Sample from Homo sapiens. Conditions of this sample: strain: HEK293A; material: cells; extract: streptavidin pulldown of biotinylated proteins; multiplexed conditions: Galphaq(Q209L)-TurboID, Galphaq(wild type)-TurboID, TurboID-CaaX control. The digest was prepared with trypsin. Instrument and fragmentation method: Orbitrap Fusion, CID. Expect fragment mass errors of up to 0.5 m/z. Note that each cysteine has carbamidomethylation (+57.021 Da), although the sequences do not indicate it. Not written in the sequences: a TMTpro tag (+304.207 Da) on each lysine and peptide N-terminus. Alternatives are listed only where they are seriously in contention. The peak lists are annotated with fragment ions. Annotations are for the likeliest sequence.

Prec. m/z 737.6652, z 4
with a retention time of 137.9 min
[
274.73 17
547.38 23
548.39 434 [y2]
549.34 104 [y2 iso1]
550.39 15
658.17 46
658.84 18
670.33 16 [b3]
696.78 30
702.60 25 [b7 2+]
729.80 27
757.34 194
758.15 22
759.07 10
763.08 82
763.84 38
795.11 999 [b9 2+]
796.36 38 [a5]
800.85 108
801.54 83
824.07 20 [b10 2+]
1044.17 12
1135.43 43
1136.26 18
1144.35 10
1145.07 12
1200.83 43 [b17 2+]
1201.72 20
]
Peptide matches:
#1 FSMPGFKGEGPEVDVTLPK (90%)
Mods: only the fixed ones
Chemical formula: C117[13C]21H218N24[15N]6O37S
Theoretical neutral mass: 2946.6347 Da
Intensity explained: 67%
Bond coverage: 5 of 18
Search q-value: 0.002
Protein's organism: Homo sapiens